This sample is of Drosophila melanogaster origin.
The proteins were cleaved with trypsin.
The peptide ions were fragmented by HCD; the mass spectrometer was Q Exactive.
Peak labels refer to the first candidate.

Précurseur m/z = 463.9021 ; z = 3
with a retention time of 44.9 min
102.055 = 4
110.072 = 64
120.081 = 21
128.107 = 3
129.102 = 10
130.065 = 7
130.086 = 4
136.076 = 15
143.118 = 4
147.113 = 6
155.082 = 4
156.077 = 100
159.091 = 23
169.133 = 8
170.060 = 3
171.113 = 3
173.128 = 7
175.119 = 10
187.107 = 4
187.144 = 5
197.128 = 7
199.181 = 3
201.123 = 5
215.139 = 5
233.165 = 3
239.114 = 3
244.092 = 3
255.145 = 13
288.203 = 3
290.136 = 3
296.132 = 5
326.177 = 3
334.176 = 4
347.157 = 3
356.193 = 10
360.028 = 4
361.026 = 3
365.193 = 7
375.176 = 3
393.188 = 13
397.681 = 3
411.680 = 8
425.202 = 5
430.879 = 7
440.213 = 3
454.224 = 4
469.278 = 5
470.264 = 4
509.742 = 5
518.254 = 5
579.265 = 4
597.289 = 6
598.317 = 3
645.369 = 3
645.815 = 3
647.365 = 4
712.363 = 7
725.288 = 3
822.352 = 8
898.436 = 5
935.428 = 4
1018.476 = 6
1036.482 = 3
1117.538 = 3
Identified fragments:
- 156.077: y(1)+
- 255.145: y(2)+
- 356.193: y(3)+
- 469.278: y(4)+
- 598.317: y(5)+
- 712.363: y(6)+
- 898.436: y(7)+
- 518.254: y(8)++
- 597.289: y(10)++
- 645.815: y(11)++
- 430.879: y(11)+++
- 197.128: b(2)+
- 1018.476: y(8)-NH3+
- 509.742: y(8)-NH3++
- 1117.538: b(10)-H2O+
- 169.133: a(2)+
- 155.082: internal PG
- 173.128: internal TV-CO
- 187.144: internal IT-CO
- 201.123: internal TV
- 215.139: internal IT
- 239.114: internal TH
- 244.092: internal NE
- 393.188: internal PGTH
- 579.265: internal PGTHW
- 102.055: imm. E
- 110.072: imm. H
- 159.091: imm. W
Candidate: VPGTHWNEITVH [very high, 99%]
Molecular formula: C63H92N18O18
Monoisotopic mass: 1388.6837 Da
Error: +0.6 ppm
Intensity explained: 65%
Source protein: Nuclear RNA export factor 2 (nxf2, Q9VV73)
Residues: 37-48
Termini: one end was not made by the enzyme
Residues the ladder does not order: G3-T4